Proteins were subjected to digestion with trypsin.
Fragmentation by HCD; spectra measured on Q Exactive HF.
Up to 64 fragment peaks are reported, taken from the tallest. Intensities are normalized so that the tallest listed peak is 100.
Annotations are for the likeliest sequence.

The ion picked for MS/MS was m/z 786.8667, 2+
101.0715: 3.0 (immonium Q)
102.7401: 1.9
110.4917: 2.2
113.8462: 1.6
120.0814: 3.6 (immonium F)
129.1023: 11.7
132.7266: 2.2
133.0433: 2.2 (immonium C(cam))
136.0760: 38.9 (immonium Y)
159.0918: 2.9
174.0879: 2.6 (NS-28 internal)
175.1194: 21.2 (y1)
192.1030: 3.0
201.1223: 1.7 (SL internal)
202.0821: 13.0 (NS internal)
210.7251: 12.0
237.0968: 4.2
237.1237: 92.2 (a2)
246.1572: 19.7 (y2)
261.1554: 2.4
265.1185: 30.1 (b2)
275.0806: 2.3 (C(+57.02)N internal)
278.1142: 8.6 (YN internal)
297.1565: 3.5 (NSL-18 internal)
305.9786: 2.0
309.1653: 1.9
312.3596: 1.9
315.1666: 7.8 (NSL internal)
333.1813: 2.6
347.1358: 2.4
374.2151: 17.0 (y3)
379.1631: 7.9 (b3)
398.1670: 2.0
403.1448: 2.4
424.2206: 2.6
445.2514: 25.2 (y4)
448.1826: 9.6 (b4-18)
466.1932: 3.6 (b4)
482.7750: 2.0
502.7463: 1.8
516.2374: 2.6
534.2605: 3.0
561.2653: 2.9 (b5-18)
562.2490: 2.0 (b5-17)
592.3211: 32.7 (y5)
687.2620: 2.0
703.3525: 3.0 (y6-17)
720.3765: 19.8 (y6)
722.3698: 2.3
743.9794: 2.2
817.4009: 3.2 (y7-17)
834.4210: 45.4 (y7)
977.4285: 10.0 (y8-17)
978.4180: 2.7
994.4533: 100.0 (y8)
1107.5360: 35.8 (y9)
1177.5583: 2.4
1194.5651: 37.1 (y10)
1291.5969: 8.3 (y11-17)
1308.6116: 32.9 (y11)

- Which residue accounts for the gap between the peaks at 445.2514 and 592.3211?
  Spacing 147.0697 -> phenylalanine (F), residue mass 147.0684.

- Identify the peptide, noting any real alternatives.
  {"TYNSLC(+57.02)NQFAQAR": "99%"}

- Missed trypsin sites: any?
  It has none.